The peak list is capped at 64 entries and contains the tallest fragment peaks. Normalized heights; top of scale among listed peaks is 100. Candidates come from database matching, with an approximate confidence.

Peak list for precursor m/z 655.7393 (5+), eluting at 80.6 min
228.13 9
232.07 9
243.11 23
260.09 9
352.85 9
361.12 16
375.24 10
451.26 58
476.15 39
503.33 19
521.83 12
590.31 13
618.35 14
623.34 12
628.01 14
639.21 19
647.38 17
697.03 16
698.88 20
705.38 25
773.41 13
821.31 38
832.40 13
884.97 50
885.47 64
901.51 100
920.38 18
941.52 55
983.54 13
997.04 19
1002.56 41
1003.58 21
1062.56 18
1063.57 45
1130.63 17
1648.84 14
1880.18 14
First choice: C(cam)AEDYLSVVLNQLC(cam)VLHEKTPVSDRVTK picked at isotope +1
Estimated confidence: probable
Theoretical neutral mass: 3272.6533 Da; Matched intensity: 76%; Backbone bonds with an ion: 14 of 27; Taxon: Homo sapiens; Observed mass: 3273.660 Da (M+1 peak); Residues whose order the peaks leave open: C1-A2, L6-L10, N11-Q12, C14-L16, H17-E18, P21-V22, R25-K28
Assigned peaks:
internal LN: 228.13
b_2: 232.07
internal NQ: 243.11
b_3: 361.12
y_8^2: 451.26
b_4: 476.15
y_4: 503.33
y_15^3: 590.31
y_5: 618.35
y_16^3: 628.01
b_5: 639.21
y_12^2: 698.88
y_6: 705.38
b_7-18: 821.31
y_15^2: 884.97
y_15^2 isotope: 885.47
y_8: 901.51
b_8-18: 920.38
y_16^2: 941.52
y_17-17^2: 997.04
y_9: 1002.56
y_18^2: 1062.56
y_10: 1130.63

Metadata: The sample material stems from Homo sapiens. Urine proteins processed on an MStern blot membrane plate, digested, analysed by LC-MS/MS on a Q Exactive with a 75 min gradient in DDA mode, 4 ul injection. Fragmentation mode: HCD.